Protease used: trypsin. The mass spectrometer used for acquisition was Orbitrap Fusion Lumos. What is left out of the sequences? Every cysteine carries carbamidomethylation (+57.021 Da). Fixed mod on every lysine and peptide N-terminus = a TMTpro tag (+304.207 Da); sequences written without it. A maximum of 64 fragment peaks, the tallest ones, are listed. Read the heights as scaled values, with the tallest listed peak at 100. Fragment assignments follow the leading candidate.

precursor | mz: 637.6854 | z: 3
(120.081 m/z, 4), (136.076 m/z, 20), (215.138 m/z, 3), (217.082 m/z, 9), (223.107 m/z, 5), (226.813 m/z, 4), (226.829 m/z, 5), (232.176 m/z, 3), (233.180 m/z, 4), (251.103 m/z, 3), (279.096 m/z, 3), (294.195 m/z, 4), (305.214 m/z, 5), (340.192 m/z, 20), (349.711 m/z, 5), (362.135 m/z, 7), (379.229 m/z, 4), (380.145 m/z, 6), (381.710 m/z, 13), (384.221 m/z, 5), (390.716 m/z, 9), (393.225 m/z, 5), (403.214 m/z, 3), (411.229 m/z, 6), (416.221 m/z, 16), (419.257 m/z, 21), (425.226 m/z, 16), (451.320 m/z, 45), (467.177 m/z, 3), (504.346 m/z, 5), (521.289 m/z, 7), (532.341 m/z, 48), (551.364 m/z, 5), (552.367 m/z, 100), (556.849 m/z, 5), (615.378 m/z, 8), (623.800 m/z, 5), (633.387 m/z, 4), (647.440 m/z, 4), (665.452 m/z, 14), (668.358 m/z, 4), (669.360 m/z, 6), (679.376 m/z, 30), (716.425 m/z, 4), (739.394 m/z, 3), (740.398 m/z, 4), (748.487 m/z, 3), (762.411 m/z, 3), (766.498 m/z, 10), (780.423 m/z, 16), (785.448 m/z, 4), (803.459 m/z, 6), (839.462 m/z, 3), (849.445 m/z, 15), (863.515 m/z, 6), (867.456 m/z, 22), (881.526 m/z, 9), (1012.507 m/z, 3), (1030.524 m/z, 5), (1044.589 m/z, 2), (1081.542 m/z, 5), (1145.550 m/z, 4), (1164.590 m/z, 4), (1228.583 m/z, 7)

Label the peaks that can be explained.
451.320 is y1 +K | 552.367 is y2 +T | 665.452 is y3 +L | 766.498 is y4 +T | 881.526 is y5 +D | 1044.589 is y6 +Y | 419.257 is b1 +N | 532.341 is b2 +L | 679.376 is b3 +M(+15.99) | 780.423 is b4 +T | 867.456 is b5 +S | 1030.524 is b6 +Y | 1145.550 is b7 +D | 647.440 is y3-H2O | 748.487 is y4-H2O | 863.515 is y5-H2O | 615.378 is b3-CH4SO | 716.425 is b4-CH4SO | 762.411 is b4-H2O | 803.459 is b5-CH4SO | 849.445 is b5-H2O | 1012.507 is b6-H2O | 1081.542 is b7-CH4SO | 1228.583 is b8-H2O | 504.346 is a2 | 839.462 is a5 | 215.138 is int. TL | 217.082 is int. DT | 223.107 is int. SY-CO | 251.103 is int. SY | 279.096 is int. YD | 362.135 is int. YDT-H2O | 380.145 is int. YDT | 467.177 is int. TSYD | 136.076 is imm Y | 305.214 is whole tag

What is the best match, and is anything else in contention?
NLM(+15.99)TSYDTLTK (0.99)

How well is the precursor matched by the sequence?
The theoretical value, m/z 637.6845, yields a relative error of +1.4 ppm.

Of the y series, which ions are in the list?
y1, y2, y3, y4, y5 and y6.